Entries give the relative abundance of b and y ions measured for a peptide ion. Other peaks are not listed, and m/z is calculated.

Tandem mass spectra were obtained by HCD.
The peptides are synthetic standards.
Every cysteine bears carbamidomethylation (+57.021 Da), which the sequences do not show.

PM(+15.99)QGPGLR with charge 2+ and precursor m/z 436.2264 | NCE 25
peak 175.119 / 0.16 = y1
peak 245.095 / 0.66 = b2
peak 373.154 / 0.20 = b3
peak 387.700 / 0.23 = y7^2
peak 430.175 / 0.07 = b4
peak 442.277 / 0.19 = y4
peak 499.299 / 0.51 = y5
peak 627.357 / 1.00 = y6
peak 697.334 / 0.05 = b7
peak 774.393 / 0.36 = y7

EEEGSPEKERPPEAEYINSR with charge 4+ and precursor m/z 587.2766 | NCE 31
peak 175.119 / 0.05 = y1
peak 188.601 / 0.01 = y3^2
peak 245.143 / 0.08 = y4^2
peak 259.092 / 0.06 = b2
peak 262.151 / 0.11 = y2
peak 326.674 / 0.09 = y5^2
peak 376.194 / 1.00 = y3
peak 489.278 / 0.57 = y4
peak 530.274 / 0.02 = y13^3
peak 573.288 / 0.04 = y14^3
peak 588.288 / 0.26 = y10^2
peak 605.639 / 0.54 = y15^3
peak 634.650 / 0.12 = y16^3
peak 652.341 / 0.44 = y5
peak 653.657 / 0.57 = y17^3
peak 666.339 / 0.03 = y11^2
peak 696.671 / 0.86 = y18^3
peak 730.860 / 0.10 = y12^2
peak 739.685 / 0.10 = y19^3
peak 781.384 / 0.07 = y6
peak 783.358 / 0.02 = b14^2
peak 794.908 / 0.10 = y13^2
peak 847.879 / 0.04 = b15^2
peak 852.421 / 0.04 = y7
peak 859.429 / 0.06 = y14^2
peak 907.955 / 0.09 = y15^2
peak 929.411 / 0.01 = b16^2
peak 979.982 / 0.01 = y17^2

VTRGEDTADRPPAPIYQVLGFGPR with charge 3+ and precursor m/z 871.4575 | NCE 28
peak 175.119 / 0.11 = y1
peak 201.123 / 0.08 = b2
peak 357.224 / 0.13 = b3
peak 533.283 / 0.09 = y5
peak 543.289 / 0.10 = b5
peak 551.268 / 0.73 = b10^2
peak 623.851 / 0.08 = y11^2
peak 646.367 / 0.08 = y6
peak 658.315 / 0.70 = b6
peak 683.839 / 0.08 = b13^2
peak 745.436 / 0.05 = y7
peak 756.422 / 0.21 = y14^2
peak 788.908 / 0.07 = b15^2
peak 830.400 / 0.07 = b8
peak 834.473 / 0.65 = y15^2
peak 873.494 / 0.04 = y8
peak 927.505 / 0.05 = y17^2
peak 934.469 / 0.09 = b17^2
peak 945.427 / 0.44 = b9
peak 978.029 / 1.00 = y18^2
peak 984.003 / 0.09 = b18^2
peak 1035.542 / 0.13 = y19^2
peak 1040.545 / 0.11 = b19^2
peak 1069.055 / 0.13 = b20^2
peak 1100.063 / 0.05 = y20^2
peak 1101.528 / 0.06 = b10
peak 1128.574 / 0.42 = y21^2
peak 1142.590 / 0.11 = b21^2
peak 1171.100 / 0.07 = b22^2
peak 1246.694 / 0.23 = y11
peak 1414.784 / 0.06 = y13
peak 1511.837 / 0.29 = y14

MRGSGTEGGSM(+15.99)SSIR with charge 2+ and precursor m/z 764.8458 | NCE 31
peak 175.119 / 0.81 = y1
peak 288.149 / 0.39 = b2
peak 375.235 / 0.14 = y3
peak 462.267 / 0.12 = y4
peak 719.314 / 1.00 = b7
peak 753.356 / 0.08 = y7
peak 810.377 / 0.52 = y8
peak 833.357 / 0.10 = b9
peak 920.389 / 0.09 = b10
peak 939.420 / 0.17 = y9
peak 1067.424 / 0.12 = b11
peak 1097.489 / 0.14 = y11
peak 1241.543 / 0.48 = y13
peak 1354.573 / 0.14 = b14

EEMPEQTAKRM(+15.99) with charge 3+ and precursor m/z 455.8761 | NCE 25
peak 166.053 / 0.01 = y1
peak 259.092 / 0.04 = b2
peak 261.147 / 0.01 = y4^2
peak 311.671 / 0.01 = y5^2
peak 322.154 / 0.01 = y2
peak 375.700 / 0.02 = y6^2
peak 390.133 / 0.01 = b3
peak 440.221 / 0.05 = y7^2
peak 450.249 / 0.01 = y3
peak 488.748 / 1.00 = y8^2
peak 521.286 / 0.01 = y4
peak 554.268 / 0.20 = y9^2
peak 618.789 / 0.01 = y10^2
peak 622.334 / 0.02 = y5
peak 750.393 / 0.02 = y6
peak 879.435 / 0.01 = y7

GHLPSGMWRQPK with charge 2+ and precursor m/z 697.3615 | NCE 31
peak 147.113 / 0.14 = y1
peak 195.088 / 0.75 = b2
peak 244.166 / 0.08 = y2
peak 308.172 / 0.53 = b3
peak 543.779 / 0.11 = y9^2
peak 600.321 / 0.13 = y10^2
peak 624.309 / 0.05 = b11^2
peak 668.851 / 0.09 = y11^2
peak 902.466 / 0.04 = y7
peak 989.499 / 0.06 = y8
peak 1086.551 / 1.00 = y9
peak 1150.557 / 0.06 = b10
peak 1199.635 / 0.11 = y10
peak 1247.610 / 0.03 = b11

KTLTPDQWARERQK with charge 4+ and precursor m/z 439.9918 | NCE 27
peak 147.113 / 0.01 = y1
peak 216.140 / 0.01 = y3^2
peak 222.644 / 0.01 = b4^2
peak 230.150 / 0.04 = b2
peak 271.171 / 0.01 = b5^2
peak 275.171 / 0.01 = y2
peak 325.182 / 0.03 = y7^3
peak 328.684 / 0.01 = b6^2
peak 343.234 / 0.25 = b3
peak 358.712 / 0.01 = y5^2
peak 367.869 / 0.06 = y8^3
peak 392.714 / 0.01 = b7^2
peak 394.230 / 0.18 = y6^2
peak 406.211 / 0.01 = y9^3
peak 438.562 / 0.84 = y10^3
peak 444.282 / 0.33 = b4
peak 472.244 / 0.07 = y11^3
peak 487.270 / 0.63 = y7^2
peak 509.939 / 0.01 = y12^3
peak 537.618 / 0.07 = b13^3
peak 543.622 / 0.04 = y13^3
peak 551.299 / 0.61 = y8^2
peak 560.315 / 0.01 = y4
peak 608.813 / 0.50 = y9^2
peak 656.361 / 0.08 = b6
peak 657.339 / 1.00 = y10^2
peak 707.863 / 0.13 = y11^2
peak 764.405 / 0.01 = y12^2
peak 784.420 / 0.02 = b7

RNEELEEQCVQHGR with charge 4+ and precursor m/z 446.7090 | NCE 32
peak 175.119 / 0.13 = y1
peak 232.140 / 0.24 = y2
peak 249.133 / 0.02 = y4^2
peak 265.122 / 0.03 = b4^2
peak 271.151 / 0.15 = b2
peak 298.667 / 0.04 = y5^2
peak 369.199 / 0.31 = y3
peak 378.682 / 0.14 = y6^2
peak 400.194 / 0.39 = b3
peak 442.711 / 0.03 = y7^2
peak 497.258 / 0.38 = y4
peak 507.233 / 0.13 = y8^2
peak 529.237 / 1.00 = b4
peak 571.754 / 0.13 = y9^2
peak 596.326 / 0.23 = y5
peak 628.296 / 0.05 = y10^2
peak 642.321 / 0.29 = b5
peak 756.357 / 0.26 = y6
peak 771.363 / 0.08 = b6
peak 884.416 / 0.08 = y7

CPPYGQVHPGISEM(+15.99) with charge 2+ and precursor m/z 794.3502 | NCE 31
peak 166.053 / 0.26 = y1
peak 258.091 / 0.26 = b2
peak 295.096 / 0.04 = y2
peak 355.143 / 0.31 = b3
peak 382.128 / 0.16 = y3
peak 470.211 / 0.01 = b8^2
peak 495.212 / 0.01 = y4
peak 518.207 / 0.12 = b4
peak 547.248 / 0.03 = b10^2
peak 552.233 / 0.01 = y5
peak 575.228 / 0.05 = b5
peak 603.790 / 0.04 = b11^2
peak 647.306 / 0.01 = b12^2
peak 649.286 / 1.00 = y6
peak 665.808 / 0.46 = y12^2
peak 703.287 / 0.05 = b6
peak 711.827 / 0.04 = b13^2
peak 714.335 / 0.81 = y13^2
peak 786.345 / 0.20 = y7
peak 802.355 / 0.06 = b7
peak 885.413 / 0.10 = y8
peak 939.414 / 0.23 = b8
peak 1013.472 / 0.04 = y9
peak 1070.494 / 0.44 = y10
peak 1206.572 / 0.04 = b11
peak 1233.557 / 0.21 = y11
peak 1293.604 / 0.01 = b12
peak 1330.610 / 0.95 = y12
peak 1422.647 / 0.01 = b13
peak 1427.662 / 0.01 = y13

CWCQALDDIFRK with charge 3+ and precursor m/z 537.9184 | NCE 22
peak 147.113 / 0.03 = y1
peak 282.187 / 0.03 = y4^2
peak 339.700 / 0.09 = y5^2
peak 347.117 / 0.05 = b2
peak 397.214 / 0.10 = y6^2
peak 450.282 / 0.09 = y3
peak 453.756 / 0.03 = y7^2
peak 489.274 / 0.07 = y8^2
peak 553.304 / 0.16 = y9^2
peak 633.319 / 1.00 = y10^2
peak 635.206 / 0.05 = b4
peak 678.393 / 0.08 = y5
peak 706.244 / 0.17 = b5
peak 726.359 / 0.16 = y11^2
peak 793.420 / 0.18 = y6
peak 906.504 / 0.04 = y7
peak 977.541 / 0.04 = y8

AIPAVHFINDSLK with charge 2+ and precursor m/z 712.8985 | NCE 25
peak 147.113 / 0.01 = y1
peak 185.128 / 0.02 = b2
peak 260.197 / 0.01 = y2
peak 282.181 / 0.01 = b3
peak 347.229 / 0.02 = y3
peak 353.218 / 0.01 = b4
peak 452.287 / 0.02 = b5
peak 462.256 / 0.01 = y4
peak 487.259 / 0.02 = y8^2
peak 536.793 / 0.02 = y9^2
peak 576.299 / 0.01 = y5
peak 589.346 / 0.01 = b6
peak 620.838 / 1.00 = y11^2
peak 677.380 / 0.01 = y12^2
peak 689.383 / 0.01 = y6
peak 736.414 / 0.01 = b7
peak 836.451 / 0.03 = y7
peak 849.498 / 0.01 = b8
peak 973.510 / 0.08 = y8
peak 1072.579 / 0.02 = y9
peak 1078.568 / 0.01 = b10
peak 1143.616 / 0.01 = y10
peak 1165.600 / 0.01 = b11
peak 1240.668 / 0.07 = y11
peak 1278.684 / 0.01 = b12

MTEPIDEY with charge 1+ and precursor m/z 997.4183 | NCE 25
peak 182.081 / 0.01 = y1
peak 233.095 / 0.03 = b2
peak 311.124 / 0.01 = y2
peak 362.138 / 0.05 = b3
peak 426.151 / 0.05 = y3
peak 459.191 / 0.06 = b4
peak 539.235 / 0.01 = y4
peak 572.275 / 0.08 = b5
peak 636.288 / 1.00 = y5
peak 687.302 / 0.08 = b6
peak 765.330 / 0.07 = y6
peak 816.344 / 0.13 = b7
peak 866.378 / 0.01 = y7